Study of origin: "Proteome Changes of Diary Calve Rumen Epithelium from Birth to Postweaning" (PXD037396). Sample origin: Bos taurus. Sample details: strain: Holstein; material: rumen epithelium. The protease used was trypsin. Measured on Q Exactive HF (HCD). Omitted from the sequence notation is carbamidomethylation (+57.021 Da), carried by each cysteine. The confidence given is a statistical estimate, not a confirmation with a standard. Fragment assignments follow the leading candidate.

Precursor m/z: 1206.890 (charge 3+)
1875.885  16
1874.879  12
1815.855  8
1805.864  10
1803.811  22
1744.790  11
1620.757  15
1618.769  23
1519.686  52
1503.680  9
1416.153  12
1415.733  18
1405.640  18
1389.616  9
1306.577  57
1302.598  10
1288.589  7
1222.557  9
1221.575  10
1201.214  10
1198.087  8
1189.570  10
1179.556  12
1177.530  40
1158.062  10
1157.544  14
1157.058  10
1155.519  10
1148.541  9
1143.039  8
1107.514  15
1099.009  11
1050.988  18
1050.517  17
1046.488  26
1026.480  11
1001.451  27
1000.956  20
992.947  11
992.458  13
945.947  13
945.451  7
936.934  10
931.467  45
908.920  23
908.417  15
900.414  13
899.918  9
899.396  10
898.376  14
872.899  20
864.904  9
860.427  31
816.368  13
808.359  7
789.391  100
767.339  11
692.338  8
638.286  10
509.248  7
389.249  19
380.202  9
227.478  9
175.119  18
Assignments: no ion series assigned
ID: no reliable match
Observed mass: 3617.648 Da